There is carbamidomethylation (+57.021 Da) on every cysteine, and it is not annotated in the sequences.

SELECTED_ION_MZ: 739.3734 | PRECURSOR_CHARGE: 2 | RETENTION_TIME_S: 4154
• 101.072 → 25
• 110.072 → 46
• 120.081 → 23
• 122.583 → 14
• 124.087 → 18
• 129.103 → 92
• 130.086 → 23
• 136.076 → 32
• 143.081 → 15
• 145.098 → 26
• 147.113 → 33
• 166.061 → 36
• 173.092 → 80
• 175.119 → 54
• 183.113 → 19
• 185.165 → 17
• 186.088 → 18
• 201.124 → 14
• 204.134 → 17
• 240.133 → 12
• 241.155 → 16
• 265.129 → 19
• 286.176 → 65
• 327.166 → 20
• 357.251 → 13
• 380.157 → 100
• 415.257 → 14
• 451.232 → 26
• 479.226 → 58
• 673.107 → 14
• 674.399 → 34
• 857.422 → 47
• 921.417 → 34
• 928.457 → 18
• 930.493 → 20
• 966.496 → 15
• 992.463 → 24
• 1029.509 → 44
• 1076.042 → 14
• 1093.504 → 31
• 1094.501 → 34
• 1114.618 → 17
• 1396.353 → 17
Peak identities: 145.098: a2, 173.092: b2, 175.119: y1, 186.088: internal AGG, 286.176: b3, 857.422: y11-CH4SO, 921.417: y11, 928.457: y12-CH4SO, 992.463: y12, 1029.509: y13-CH4SO, 1093.504: y13, 1094.501: y13 isotope
Leading candidate: TAIVTAGGSGM(+15.99)GAAAAR
Conf.: probable
Lower-ranked matches: -
Mods: oxidation on M11
Molecular formula: C59H104N20O22S
Theoretical neutral mass: 1476.7355 Da
Mass error: -2.2 ppm
Cleavages seen: 6 of 16
Species: Bordetella bronchiseptica
Measured neutral mass: 1476.732 Da

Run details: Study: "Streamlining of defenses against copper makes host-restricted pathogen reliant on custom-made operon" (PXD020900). Taxon: Bordetella bronchiseptica. Proteins were subjected to digestion with trypsin. For these measurements the instrument was Q Exactive.